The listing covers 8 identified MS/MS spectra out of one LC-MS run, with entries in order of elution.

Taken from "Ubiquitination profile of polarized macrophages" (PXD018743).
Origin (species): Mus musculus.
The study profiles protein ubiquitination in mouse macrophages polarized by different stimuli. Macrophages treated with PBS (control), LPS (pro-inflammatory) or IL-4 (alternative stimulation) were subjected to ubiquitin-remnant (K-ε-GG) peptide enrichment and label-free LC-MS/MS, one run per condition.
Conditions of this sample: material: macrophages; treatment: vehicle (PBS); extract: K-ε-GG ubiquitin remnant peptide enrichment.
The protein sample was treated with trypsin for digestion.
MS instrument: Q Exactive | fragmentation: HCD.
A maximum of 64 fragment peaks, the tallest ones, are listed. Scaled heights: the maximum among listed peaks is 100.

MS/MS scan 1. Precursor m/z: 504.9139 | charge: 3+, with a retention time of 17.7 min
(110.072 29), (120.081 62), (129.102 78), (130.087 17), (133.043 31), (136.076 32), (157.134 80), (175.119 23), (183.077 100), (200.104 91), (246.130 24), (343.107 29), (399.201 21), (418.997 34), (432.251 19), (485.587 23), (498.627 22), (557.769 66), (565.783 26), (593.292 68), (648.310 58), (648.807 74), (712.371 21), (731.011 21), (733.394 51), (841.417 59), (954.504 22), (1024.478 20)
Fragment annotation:
ion	m/z
y(5)	712.371
y(6) +E	841.417
y(7) +I	954.504
y(9)++ +AC[+57.0215]	593.292
b(2) +AQ	200.104
b(4) +QA	399.201
b(9)++	557.769
y(1)-H2O	129.102
y(1)-NH3	130.087
y(10)-H2O++	648.310
y(10)-NH3++	648.807
b(2)-NH3	183.077
imm(H)	110.072
imm(C(cam))	133.043
Peptide call: AQQAC[+57.0215]IEAK[+114.0429]HDK
ID confidence: almost certain, 99%
Close rivals: nothing close
Explained intensity: 61%; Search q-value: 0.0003; Organism: Mus musculus

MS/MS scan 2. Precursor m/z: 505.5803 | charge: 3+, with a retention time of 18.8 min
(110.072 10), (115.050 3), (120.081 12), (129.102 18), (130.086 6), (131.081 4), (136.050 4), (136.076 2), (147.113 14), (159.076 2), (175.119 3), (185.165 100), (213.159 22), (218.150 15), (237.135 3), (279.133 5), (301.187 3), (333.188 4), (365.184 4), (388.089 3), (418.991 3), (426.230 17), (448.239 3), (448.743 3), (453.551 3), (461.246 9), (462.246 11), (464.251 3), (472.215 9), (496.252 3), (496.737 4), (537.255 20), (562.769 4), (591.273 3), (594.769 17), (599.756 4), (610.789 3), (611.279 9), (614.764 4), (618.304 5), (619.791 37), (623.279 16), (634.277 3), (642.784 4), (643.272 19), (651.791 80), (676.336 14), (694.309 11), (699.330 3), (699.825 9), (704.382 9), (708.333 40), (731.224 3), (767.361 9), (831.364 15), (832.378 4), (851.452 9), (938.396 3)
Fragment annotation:
ion	m/z
y(1) +K	147.113
y(2) +A	218.150
y(3) +M[+15.9949]	365.184
y(4) +V	464.251
y(6) +DD	694.309
y(7) +H	831.364
y(8)++ +K[+114.0429]	537.255
y(9)++ +D	594.769
y(10)++ +N	651.791
y(11)++ +I	708.333
b(2) +VI	213.159
y(1)-H2O	129.102
y(1)-NH3	130.086
y(3)-CH4SO	301.187
y(9)-CH4SO++	562.769
y(10)-CH4SO++	619.791
y(10)-H2O++	642.784
y(10)-NH3++	643.272
y(11)-CH4SO++	676.336
y(11)-H2O++	699.330
y(11)-NH3++	699.825
a(2)	185.165
internal NDK[+114.0429]	472.215
imm(H)	110.072
Peptide call: VINDK[+114.0429]HDDVM[+15.9949]AK
ID confidence: almost certain, 99%
Close rivals: nothing close
Explained intensity: 72%; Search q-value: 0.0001; Organism: Mus musculus

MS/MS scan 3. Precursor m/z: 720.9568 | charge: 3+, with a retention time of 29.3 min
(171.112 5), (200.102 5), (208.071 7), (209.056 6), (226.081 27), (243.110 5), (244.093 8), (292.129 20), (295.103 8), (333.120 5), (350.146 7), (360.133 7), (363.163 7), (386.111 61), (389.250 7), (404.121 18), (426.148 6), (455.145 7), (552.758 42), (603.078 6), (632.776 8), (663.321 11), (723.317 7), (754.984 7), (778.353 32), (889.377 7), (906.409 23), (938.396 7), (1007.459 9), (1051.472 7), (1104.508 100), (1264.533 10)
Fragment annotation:
ion	m/z
y(2) +K[+114.0429]K	389.250
y(4) +C[+57.0215]N	663.321
y(5) +D	778.353
y(6) +Q	906.409
y(7) +T	1007.459
y(8) +P	1104.508
y(8)++	552.758
y(9) +C[+57.0215]	1264.533
y(9)++	632.776
b(2) +EN	244.093
b(3) +C[+57.0215]	404.121
y(6)-NH3	889.377
y(11)-H2O++	723.317
b(2)-H2O	226.081
b(3)-H2O	386.111
internal QA	200.102
internal YQ	292.129
internal QAC[+57.0215]	360.133
internal YQA	363.163
Peptide call: ENC[+57.0215]MYQAC[+57.0215]PTQDC[+57.0215]NK[+114.0429]K
ID confidence: almost certain, 98%
Close rivals: nothing close
Explained intensity: 83%; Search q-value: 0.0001; Organism: Mus musculus

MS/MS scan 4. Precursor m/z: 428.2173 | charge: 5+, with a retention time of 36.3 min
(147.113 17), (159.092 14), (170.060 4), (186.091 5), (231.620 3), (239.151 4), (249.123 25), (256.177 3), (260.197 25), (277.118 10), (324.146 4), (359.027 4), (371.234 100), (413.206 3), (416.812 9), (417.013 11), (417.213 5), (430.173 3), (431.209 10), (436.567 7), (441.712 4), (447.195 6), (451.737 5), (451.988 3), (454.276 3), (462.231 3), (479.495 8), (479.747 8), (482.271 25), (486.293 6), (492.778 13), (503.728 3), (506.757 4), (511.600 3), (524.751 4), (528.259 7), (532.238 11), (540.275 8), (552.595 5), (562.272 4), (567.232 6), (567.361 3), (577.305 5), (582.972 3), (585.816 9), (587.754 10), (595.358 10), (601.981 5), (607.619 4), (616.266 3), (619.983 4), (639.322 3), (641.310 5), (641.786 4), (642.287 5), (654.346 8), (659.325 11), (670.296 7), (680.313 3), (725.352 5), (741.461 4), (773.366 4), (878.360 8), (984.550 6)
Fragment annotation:
ion	m/z
y(1) +K	147.113
y(2) +L	260.197
y(4) +PE	486.293
y(6) +VR	741.461
y(6)++	371.234
y(9) +GAD	984.550
y(9)++	492.778
y(10)++ +W	585.816
y(11)++ +H	654.346
y(11)+++	436.567
y(14)+++ +SSH	540.275
b(2) +FE	277.118
y(10)-NH3++	577.305
a(2)	249.123
internal VR	256.177
internal HW	324.146
internal WGAD	430.173
internal VRPE	482.271
imm(W)	159.092
Peptide call: FEK[+114.0429]SSHHWGADVRPELK
ID confidence: almost certain, 99%
Close rivals: nothing close
Explained intensity: 55%; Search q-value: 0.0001; Organism: Mus musculus

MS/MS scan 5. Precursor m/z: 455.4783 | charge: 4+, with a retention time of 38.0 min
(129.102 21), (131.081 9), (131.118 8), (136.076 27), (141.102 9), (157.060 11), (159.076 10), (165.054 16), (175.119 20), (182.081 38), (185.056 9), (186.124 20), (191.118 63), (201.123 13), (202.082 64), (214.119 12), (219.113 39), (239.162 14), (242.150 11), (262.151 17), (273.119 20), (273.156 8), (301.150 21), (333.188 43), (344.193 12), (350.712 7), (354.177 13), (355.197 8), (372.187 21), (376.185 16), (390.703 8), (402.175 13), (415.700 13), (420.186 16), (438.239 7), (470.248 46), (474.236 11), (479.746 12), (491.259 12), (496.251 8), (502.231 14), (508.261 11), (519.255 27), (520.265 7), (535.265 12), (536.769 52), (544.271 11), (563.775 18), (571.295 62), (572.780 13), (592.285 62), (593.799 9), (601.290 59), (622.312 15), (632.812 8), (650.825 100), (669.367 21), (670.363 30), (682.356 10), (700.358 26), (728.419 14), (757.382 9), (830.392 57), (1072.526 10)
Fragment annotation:
ion	m/z
y(1) +R	175.119
y(2) +S	262.151
y(3) +A	333.188
y(4) +H	470.248
y(5) +T	571.295
y(6) +V	670.363
y(7) +C[+57.0215]	830.392
y(7)++	415.700
y(8) +K[+114.0429]	1072.526
y(8)++	536.769
y(9)++ +E	601.290
y(10)++ +V	650.825
y(11)++ +V	700.358
y(12)++ +N	757.382
b(2) +FA	219.113
b(4) +SN	420.186
b(5) +V	519.255
y(9)-H2O++	592.285
b(4)-H2O	402.175
b(5)-NH3	502.231
a(2)	191.118
a(5)	491.259
internal AS-CO	131.081
internal AS	159.076
internal NV-CO	186.124
internal VT	201.123
internal SN	202.082
internal NV	214.119
internal ASN	273.119
internal SNV	301.150
internal EK[+114.0429]-CO	344.193
internal EK[+114.0429]-H2O	354.177
internal EK[+114.0429]	372.187
Peptide call: FASNVVEK[+114.0429]C[+57.0215]VTHASR
ID confidence: almost certain, 99%
Close rivals: nothing close
Explained intensity: 71%; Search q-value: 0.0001

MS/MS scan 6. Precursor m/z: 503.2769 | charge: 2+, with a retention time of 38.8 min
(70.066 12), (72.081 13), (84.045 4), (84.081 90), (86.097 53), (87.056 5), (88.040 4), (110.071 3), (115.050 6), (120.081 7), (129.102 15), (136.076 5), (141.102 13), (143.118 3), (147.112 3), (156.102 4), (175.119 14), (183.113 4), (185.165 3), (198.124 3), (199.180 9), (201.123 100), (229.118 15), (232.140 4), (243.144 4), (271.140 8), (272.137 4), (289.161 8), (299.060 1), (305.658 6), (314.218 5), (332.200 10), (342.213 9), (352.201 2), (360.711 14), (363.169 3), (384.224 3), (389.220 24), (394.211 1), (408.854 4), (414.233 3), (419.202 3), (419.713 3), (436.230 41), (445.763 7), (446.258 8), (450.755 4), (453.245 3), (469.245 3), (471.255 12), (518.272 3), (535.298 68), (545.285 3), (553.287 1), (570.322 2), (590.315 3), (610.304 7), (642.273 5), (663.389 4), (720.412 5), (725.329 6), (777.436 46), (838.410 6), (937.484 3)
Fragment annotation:
ion	m/z
y(1) +R	175.119
y(2) +N	289.161
y(3) +F	436.230
y(4) +V	535.298
y(5) +K[+114.0429]	777.436
y(5)++	389.220
y(6)++ +I	445.763
b(2) +DI	229.118
b(3) +K[+114.0429]	471.255
b(4) +V	570.322
y(2)-NH3	272.137
y(3)-NH3	419.202
y(4)-NH3	518.272
b(3)-H2O	453.245
a(1)	88.040
a(2)	201.123
internal K[+114.0429]V-CO	314.218
internal K[+114.0429]V	342.213
imm(V)	72.081
imm(L/I)	86.097
imm(N)	87.056
imm(F)	120.081
Peptide call: DIK[+114.0429]VFNR
ID confidence: almost certain, 99%
Close rivals: nothing close
Explained intensity: 60%; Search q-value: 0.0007; Organism: Mus musculus

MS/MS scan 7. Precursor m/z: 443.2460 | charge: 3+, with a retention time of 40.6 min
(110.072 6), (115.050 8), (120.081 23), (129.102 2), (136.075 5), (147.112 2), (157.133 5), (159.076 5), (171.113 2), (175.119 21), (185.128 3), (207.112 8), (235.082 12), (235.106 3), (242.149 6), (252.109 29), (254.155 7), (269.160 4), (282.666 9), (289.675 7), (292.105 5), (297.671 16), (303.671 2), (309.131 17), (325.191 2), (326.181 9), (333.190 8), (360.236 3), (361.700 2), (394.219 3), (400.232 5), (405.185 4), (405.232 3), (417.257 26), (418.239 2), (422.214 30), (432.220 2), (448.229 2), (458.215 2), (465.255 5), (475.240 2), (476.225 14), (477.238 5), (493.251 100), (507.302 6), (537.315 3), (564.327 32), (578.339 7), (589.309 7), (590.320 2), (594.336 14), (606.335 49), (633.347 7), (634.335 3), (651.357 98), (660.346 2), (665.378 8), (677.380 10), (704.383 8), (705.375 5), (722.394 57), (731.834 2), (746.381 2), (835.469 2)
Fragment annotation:
ion	m/z
y(1) +R	175.119
y(2) +K[+114.0429]	417.257
y(3) +F	564.327
y(3)++	282.666
y(4) +S	651.357
y(4)++	326.181
y(5) +A	722.394
y(5)++	361.700
y(6)++ +L	418.239
y(10)+++	405.232
b(2) +NH	252.109
b(3) +G	309.131
b(4) +L	422.214
b(5) +A	493.251
b(6) +L	606.335
b(6)++	303.671
y(2)-NH3	400.232
y(4)-H2O	633.347
y(4)-NH3	634.335
y(5)-H2O	704.383
b(2)-NH3	235.082
b(3)-NH3	292.105
b(4)-NH3	405.185
b(5)-H2O	475.240
b(5)-NH3	476.225
b(6)-NH3	589.309
b(7)-NH3	660.346
a(4)	394.219
a(5)	465.255
a(6)	578.339
internal LA-CO	157.133
internal AS	159.076
internal GL	171.113
internal LA	185.128
internal SF-CO	207.112
internal SF	235.106
internal GLA	242.149
imm(H)	110.072
imm(F)	120.081
Peptide call: NHGLALASFK[+114.0429]R
ID confidence: almost certain, 99%
Close rivals: nothing close
Explained intensity: 83%; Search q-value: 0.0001; Organism: Mus musculus

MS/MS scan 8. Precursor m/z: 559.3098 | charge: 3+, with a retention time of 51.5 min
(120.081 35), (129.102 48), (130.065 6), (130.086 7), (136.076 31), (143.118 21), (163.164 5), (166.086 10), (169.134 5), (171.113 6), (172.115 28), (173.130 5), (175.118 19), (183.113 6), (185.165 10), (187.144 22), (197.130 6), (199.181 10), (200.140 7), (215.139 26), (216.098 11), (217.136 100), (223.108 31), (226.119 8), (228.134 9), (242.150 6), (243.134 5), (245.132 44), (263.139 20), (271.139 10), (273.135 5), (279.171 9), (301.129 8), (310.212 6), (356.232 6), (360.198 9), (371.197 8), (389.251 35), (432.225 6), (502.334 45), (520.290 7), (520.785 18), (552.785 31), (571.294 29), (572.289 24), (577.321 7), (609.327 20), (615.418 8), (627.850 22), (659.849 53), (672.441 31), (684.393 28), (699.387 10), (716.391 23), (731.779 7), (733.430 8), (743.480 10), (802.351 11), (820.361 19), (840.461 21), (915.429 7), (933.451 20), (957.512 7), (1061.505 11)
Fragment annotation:
ion	m/z
y(2) +K[+114.0429]K	389.251
y(3) +L	502.334
y(4) +I	615.418
y(5) +G	672.441
y(6) +A	743.480
b(7)	820.361
b(8) +L	933.451
b(10) +AG	1061.505
y(1)-H2O	129.102
y(1)-NH3	130.086
b(7)-H2O	802.351
b(8)-H2O	915.429
a(2)	223.108
internal LAG	242.150
imm(Y)	136.076
Peptide call: SYYHPATLAGILK[+114.0429]K
ID confidence: highly likely, 90%
Close rivals: nothing close
Explained intensity: 28%; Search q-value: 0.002; Organism: Mus musculus